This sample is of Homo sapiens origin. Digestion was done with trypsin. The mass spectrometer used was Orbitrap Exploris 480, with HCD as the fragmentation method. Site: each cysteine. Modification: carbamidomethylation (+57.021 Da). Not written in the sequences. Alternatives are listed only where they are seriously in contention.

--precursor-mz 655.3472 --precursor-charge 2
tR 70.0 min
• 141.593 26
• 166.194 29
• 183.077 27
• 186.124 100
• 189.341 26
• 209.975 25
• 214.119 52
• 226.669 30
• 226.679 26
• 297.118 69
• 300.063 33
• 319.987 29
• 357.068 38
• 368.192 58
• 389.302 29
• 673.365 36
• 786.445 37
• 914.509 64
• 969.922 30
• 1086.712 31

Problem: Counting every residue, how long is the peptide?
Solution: 11 residues in total.

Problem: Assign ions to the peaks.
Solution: b3 = 297.12, y7 = 914.51, y6 = 786.45, y5 = 673.37, b2 = 183.08

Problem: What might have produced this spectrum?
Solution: (pyro)-QANVQIQEIQR
Confidence: 0.99

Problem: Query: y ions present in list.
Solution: y5, y6 and y7.

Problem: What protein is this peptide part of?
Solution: LINE-1 retrotransposable element ORF1 protein (L1RE1, Q9UN81), residues 192 to 202.

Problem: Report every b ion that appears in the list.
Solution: b2 and b3.

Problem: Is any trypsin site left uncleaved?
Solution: No, none.